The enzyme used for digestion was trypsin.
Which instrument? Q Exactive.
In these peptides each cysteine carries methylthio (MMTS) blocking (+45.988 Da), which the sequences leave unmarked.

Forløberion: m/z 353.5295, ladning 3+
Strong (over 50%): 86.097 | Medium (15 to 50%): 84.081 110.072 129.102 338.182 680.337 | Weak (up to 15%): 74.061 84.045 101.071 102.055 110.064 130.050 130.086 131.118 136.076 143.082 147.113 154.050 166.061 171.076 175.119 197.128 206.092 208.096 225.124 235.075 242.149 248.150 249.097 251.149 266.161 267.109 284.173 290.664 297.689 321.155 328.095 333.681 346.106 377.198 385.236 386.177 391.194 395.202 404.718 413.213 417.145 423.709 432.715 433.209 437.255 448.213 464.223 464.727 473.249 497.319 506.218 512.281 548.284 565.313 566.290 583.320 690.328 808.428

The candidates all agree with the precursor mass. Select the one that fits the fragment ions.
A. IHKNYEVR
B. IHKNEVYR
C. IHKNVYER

Option B, IHKNEVYR. The b and y ion matches total 7 for A, 9 for B and 7 for C.

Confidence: 0.99
Fragment ions: 84.045 is imm(E-H2O), 84.081 is imm(K-NH3), 86.097 is imm(L/I), 102.055 is imm(E), 110.072 is imm(H), 136.076 is imm(Y), 175.119 is y1, 251.149 is b2, 266.161 is internal HK, 321.155 is y2-NH3, 338.182 is y2, 404.718 is y6^2, 437.255 is y3, 464.727 is y7-NH3^2, 473.249 is y7^2, 548.284 is y4-H2O, 566.290 is y4, 680.337 is y5, 808.428 is y6